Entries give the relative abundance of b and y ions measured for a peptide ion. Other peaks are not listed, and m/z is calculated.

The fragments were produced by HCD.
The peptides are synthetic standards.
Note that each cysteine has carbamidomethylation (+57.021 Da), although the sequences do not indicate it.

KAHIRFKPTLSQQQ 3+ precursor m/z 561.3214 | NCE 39
147.08(10000) y1
200.14(964) b2
275.14(533) y2
303.70(76) b5++
337.20(1059) b3
377.23(440) b6++
441.28(975) b7++
450.28(673) b4
489.80(269) b8++
540.33(1183) b9++
596.87(1400) b10++
606.38(717) b5
640.39(1378) b11++
673.38(179) y11++
704.41(840) b12++
753.45(1455) b6
881.55(1802) b7
978.60(95) b8
1079.65(248) b9
1192.73(253) b10

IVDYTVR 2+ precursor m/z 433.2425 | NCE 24
175.12(221) y1
213.16(1753) b2
274.19(76) y2
328.19(327) b3
375.24(347) y3
376.70(94) y6++
538.30(1426) y4
592.30(12) b5
653.33(10000) y5
752.39(2350) y6

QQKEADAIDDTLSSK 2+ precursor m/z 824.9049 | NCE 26
147.11(3628) y1
234.14(2299) y2
257.12(4805) b2
321.18(5293) y3
434.26(943) y4
535.31(6035) y5
568.28(2496) y11++
650.34(5425) y6
696.85(10000) y13++
700.33(2238) b6
751.85(942) b14++
765.36(5625) y7
878.45(4121) y8
949.48(9272) y9
1064.51(6265) y10
1114.50(1013) b10
1135.55(8462) y11
1264.59(8647) y12
1392.69(5732) y13

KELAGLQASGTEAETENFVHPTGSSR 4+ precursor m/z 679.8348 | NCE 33
175.12(404) y1
258.14(418) b2
262.15(226) y2
302.66(250) y6++
306.69(278) b6++
349.18(215) y3
370.72(859) b7++
371.19(1141) y7++
371.23(767) b3
406.20(403) y4
406.24(218) b8++
420.72(300) y8++
442.27(885) b4
444.55(95) y12+++
449.75(236) b9++
494.25(721) y9++
499.29(1489) b5
507.25(533) y5
528.79(344) b11++
551.28(1542) y10++
593.31(229) b12++
604.30(10000) y6
612.37(2844) b6
615.80(1702) y11++
628.83(129) b13++
666.32(3232) y12++
730.84(2347) y13++
740.43(1802) b7
741.36(4529) y7
766.36(2947) y14++
811.47(1455) b8
830.88(1047) y15++
840.43(1283) y8
881.41(486) y16++
898.50(525) b9
909.92(666) y17++
953.43(455) y18++
955.52(696) b10
987.50(522) y9
988.48(254) b19++
988.95(310) y19++
1056.57(375) b11
1101.54(499) y10
1185.61(163) b12
1230.59(250) y11
1331.63(214) y12
1460.68(114) y13

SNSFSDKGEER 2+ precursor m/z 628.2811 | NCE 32
175.12(8271) y1
202.08(7212) b2
289.11(4817) b3
304.16(6230) y2
484.23(3879) y8++
490.23(4949) y4
527.74(6807) y9++
584.77(2988) y10++
618.32(4736) y5
733.35(4675) y6
820.38(10000) y7
967.45(3506) y8
1054.48(6445) y9

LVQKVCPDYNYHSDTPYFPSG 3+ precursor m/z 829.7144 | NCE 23
163.07(203) y2
213.16(181) b2
260.12(10000) y3
341.22(344) b3
407.19(1193) y4
469.31(132) b4
568.38(493) b5
667.31(197) y6
728.41(373) b6
759.36(96) b12++
802.88(70) b13++
860.39(307) b14++
910.92(1335) b15++
940.49(147) b8
959.44(136) b16++
1040.98(2646) b17++
1103.56(42) b9
1107.47(73) y10
1114.51(5122) b18++
1380.66(85) b11
1517.72(76) b12
1662.67(55) y14
1719.78(42) b14
1759.72(52) y15
1820.83(45) b15

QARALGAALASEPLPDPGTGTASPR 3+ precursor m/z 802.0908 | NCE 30
175.12(298) y1
272.17(462) y2
359.20(325) y3
370.21(1227) b8++
422.22(4365) y9++
426.76(1840) b9++
462.27(999) b10++
479.73(264) y10++
505.79(288) b11++
528.26(4399) y11++
531.29(280) y5
540.33(420) b5
570.31(304) b12++
588.31(724) y6
618.84(322) b13++
633.33(1561) y13++
668.38(917) b7
689.36(451) y7
739.42(3159) b8
746.38(725) y8
781.42(222) b16++
843.43(10000) y9
852.51(1586) b9
923.54(1499) b10
937.49(371) b20++
958.46(471) y10
1010.57(651) b11
1055.51(6187) y11
1139.62(4712) b12
1168.60(334) y12
1265.65(3462) y13
1349.75(1696) b14
1481.72(336) y15

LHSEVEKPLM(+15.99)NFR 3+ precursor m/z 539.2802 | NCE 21
175.12(41) y1
251.15(3374) b2
338.18(251) b3
397.20(832) y6++
412.22(53) b7++
460.75(61) b8++
461.25(110) y7++
467.22(128) b4
525.77(213) y8++
566.29(199) b5
575.31(444) y9++
583.27(112) y4
639.83(618) y10++
683.35(10000) y11++
695.34(300) b6
696.35(108) y5
751.87(153) y12++
793.40(462) y6
823.43(193) b7

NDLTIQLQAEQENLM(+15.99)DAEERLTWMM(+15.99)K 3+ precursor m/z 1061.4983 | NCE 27
230.08(6577) b2
294.15(1830) y2
343.16(8247) b3
444.21(6479) b4
557.29(2291) b5
712.32(1543) y5
798.44(2379) b7
997.53(1714) b9
1028.96(2122) y16++
1093.48(3945) y17++
1129.00(9082) y18++
1193.03(10000) y19++
1239.59(1416) y9
1249.57(8721) y20++
1313.60(8965) y21++
1370.14(4058) y22++
1420.67(5200) y23++
1610.80(1674) b14

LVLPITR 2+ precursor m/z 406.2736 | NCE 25
175.12(179) y1
213.16(6694) b2
243.66(2583) y4++
276.17(158) y2
300.20(2656) y5++
326.24(626) b3
389.25(453) y3
486.30(10000) y4
599.39(8550) y5
698.46(895) y6

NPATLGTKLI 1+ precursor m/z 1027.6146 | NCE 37
212.10(10000) b2
283.14(6089) b3
373.28(2458) y3
384.19(5586) b4
531.35(1982) y5
896.52(2068) b9

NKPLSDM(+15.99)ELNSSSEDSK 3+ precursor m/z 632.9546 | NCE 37
147.11(1539) y1
234.14(7344) y2
243.15(2659) b2
328.17(494) b6++
340.20(256) b3
349.17(3506) y3
401.69(815) b7++
453.28(980) b4
466.21(219) b8++
478.21(1969) y4
540.31(475) b5
565.25(4561) y5
652.28(4910) y6
655.34(3286) b6
739.31(7368) y7
802.38(2600) b7
827.86(182) y15++
853.35(10000) y8
931.42(4604) b8
966.44(1859) y9
1044.50(606) b9
1095.48(579) y10

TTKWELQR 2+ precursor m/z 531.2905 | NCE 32
175.12(536) y1
203.10(861) b2
303.18(358) y2
331.20(338) b3
366.20(37) y5++
416.26(1176) y3
430.24(3970) y6++
480.77(1079) y7++
517.28(595) b4
545.30(3569) y4
646.32(159) b5
731.38(10000) y5
759.40(74) b6
859.48(2810) y6
887.46(23) b7
960.53(188) y7